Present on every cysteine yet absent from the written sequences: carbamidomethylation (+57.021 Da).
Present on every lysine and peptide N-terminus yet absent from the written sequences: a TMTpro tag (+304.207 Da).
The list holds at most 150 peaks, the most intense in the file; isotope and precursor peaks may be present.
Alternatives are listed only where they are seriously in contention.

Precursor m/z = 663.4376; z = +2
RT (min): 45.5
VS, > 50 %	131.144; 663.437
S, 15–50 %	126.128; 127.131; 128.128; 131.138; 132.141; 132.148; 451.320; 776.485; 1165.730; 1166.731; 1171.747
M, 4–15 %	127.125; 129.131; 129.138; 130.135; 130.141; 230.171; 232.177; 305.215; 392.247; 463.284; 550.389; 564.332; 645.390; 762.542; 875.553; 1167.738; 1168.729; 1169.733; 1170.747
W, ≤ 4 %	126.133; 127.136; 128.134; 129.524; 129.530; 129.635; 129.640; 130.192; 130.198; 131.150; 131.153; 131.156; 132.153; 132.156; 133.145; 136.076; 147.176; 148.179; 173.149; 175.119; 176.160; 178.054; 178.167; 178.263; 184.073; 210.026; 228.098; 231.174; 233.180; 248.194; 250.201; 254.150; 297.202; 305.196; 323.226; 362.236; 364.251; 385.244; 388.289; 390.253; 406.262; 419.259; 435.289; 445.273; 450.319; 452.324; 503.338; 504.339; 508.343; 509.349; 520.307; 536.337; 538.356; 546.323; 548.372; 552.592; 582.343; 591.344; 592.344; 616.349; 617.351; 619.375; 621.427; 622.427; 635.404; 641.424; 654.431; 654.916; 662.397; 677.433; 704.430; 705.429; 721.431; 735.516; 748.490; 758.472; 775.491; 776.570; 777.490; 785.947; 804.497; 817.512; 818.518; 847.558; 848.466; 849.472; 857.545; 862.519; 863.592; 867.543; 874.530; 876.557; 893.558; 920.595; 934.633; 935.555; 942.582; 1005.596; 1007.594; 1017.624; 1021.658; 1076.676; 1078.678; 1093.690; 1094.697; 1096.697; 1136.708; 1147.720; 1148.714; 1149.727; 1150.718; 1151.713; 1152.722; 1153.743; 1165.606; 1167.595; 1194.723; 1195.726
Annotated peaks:
663.437: precursor++
131.144: reporter ion
132.141: reporter ion
127.131: reporter ion
132.148: reporter ion
131.138: reporter ion
126.128: reporter ion
776.485: b5+
451.320: y1+
128.128: reporter ion
875.553: b6+
564.332: b3+
550.389: y2+
130.141: reporter ion
130.135: reporter ion
129.131: reporter ion
129.138: reporter ion
127.125: reporter ion
392.247: b1+
305.215: cleaved tag
463.284: b2+
762.542: y4+
645.390: b4-H2O+
654.431: precursor-H2O++
863.592: y5+
934.633: y6+
546.323: b3-H2O+
435.289: a2+
131.150: reporter ion
132.153: reporter ion
364.251: a1+
847.558: a6+
128.134: reporter ion
452.324: y1+ isotope
748.490: a5+
536.337: a3+
445.273: b2-H2O+
876.557: b6+ isotope
758.472: b5-H2O+
777.490: b5+ isotope
127.136: reporter ion
133.145: reporter ion
857.545: b6-H2O+
126.133: reporter ion
385.244: internal-ATVL
Ranked matches:
1. SATVLVK | 80%
Measured neutral mass: 1324.861 Da

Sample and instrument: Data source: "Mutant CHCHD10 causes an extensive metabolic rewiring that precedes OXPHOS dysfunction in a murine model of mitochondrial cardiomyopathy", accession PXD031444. The biological material was derived from Mus musculus. Experimental condition: material: heart. Digestion was done with trypsin. Mass spectrometer: Orbitrap Fusion Lumos. Fragmentation method: HCD.